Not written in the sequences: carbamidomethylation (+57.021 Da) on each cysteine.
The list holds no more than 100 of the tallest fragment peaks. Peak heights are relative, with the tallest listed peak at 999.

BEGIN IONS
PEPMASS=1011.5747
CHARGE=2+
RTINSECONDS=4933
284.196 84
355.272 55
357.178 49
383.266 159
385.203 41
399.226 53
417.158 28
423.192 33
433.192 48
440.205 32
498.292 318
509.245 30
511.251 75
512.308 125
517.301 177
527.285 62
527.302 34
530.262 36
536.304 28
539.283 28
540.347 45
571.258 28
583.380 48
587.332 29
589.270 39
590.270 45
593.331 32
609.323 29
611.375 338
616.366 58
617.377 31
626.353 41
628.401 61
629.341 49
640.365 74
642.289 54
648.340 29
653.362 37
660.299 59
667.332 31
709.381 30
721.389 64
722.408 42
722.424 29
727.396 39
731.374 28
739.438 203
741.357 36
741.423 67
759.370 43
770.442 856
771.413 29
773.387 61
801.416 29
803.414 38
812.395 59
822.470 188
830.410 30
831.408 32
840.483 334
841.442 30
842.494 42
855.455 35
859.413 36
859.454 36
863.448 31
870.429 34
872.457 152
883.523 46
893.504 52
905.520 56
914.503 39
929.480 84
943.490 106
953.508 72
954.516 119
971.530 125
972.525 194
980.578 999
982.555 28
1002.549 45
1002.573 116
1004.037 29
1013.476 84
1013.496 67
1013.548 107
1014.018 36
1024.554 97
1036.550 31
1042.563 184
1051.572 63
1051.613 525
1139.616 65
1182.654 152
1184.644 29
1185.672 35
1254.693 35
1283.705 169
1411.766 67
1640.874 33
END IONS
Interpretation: IVAVDLQTMAPLPGVEQIK
Probability correct: 99%
Formula: C91H156N22O27S
Intensity explained: 62%
Bond coverage: 12 of 18
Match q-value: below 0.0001
Precursor neutral mass: 2021.135 Da
Ion assignments: {"980.578": "y9", "770.442": "y7", "1051.613": "y10", "611.375": "b6", "840.483": "b8", "498.292": "b5", "739.438": "b7", "822.470": "b8-H2O", "1042.563": "b10", "517.301": "y4", "1283.705": "y12", "383.266": "b4", "1182.654": "y11", "971.530": "b9", "1002.573": "precursor-H2O^2", "1024.554": "b10-H2O", "284.196": "b3", "511.251": "internal PGVEQ", "953.508": "b9-H2O", "1411.766": "y13", "1139.616": "b11", "616.366": "y5", "355.272": "a4", "399.226": "internal AVDL", "357.178": "internal DLQ", "583.380": "a6", "883.523": "y8", "722.408": "b7-NH3", "593.331": "internal PLPGVE"}

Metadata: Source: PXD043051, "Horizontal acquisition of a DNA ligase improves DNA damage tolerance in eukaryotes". Taxon: Adineta vaga. Sample details: material: whole animal soluble protein extract. The digestion used trypsin. Instrument of acquisition: timsTOF Pro.